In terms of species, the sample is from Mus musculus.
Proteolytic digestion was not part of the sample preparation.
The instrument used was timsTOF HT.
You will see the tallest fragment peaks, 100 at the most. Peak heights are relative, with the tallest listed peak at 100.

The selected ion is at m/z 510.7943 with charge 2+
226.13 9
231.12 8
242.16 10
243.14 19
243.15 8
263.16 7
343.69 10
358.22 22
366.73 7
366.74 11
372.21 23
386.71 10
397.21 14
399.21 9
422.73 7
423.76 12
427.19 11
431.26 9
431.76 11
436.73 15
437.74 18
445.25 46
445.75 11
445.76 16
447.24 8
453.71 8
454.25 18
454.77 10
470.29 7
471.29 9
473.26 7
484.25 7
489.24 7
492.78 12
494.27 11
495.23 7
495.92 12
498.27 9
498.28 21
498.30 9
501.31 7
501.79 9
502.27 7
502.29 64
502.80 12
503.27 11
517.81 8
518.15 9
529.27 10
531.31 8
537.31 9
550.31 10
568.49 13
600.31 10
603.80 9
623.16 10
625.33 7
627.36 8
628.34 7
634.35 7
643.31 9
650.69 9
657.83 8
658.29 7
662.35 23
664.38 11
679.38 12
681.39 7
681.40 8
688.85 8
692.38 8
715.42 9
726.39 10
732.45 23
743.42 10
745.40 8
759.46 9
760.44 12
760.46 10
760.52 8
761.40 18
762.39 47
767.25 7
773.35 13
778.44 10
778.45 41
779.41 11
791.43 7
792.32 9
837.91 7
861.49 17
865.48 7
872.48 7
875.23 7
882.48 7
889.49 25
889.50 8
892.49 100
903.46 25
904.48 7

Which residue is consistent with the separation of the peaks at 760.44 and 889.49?
The separation is 129.05, consistent with glutamate (E) at residue mass 129.04.

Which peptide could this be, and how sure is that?
KNVRYVEL
Conf.: 0.99

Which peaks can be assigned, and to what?
679.38 (y5) | 778.45 (y6) | 892.49 (y7) | 243.15 (b2) | 760.44 (b6) | 889.49 (b7) | 445.25 (b7^2) | 243.14 (y2-H2O) | 662.35 (y5-NH3) | 437.74 (y7-H2O^2) | 743.42 (b6-NH3) | 372.21 (b6-NH3^2) | 872.48 (b7-NH3) | 436.73 (b7-NH3^2) | 732.45 (a6) | 501.79 (precursor-H2O^2) | 502.29 (precursor-NH3^2)

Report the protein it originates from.
Aldo-keto reductase family 1 member D1 (Akr1d1, Q8VCX1), residues 303 to 310.

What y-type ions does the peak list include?
y5, y6 and y7.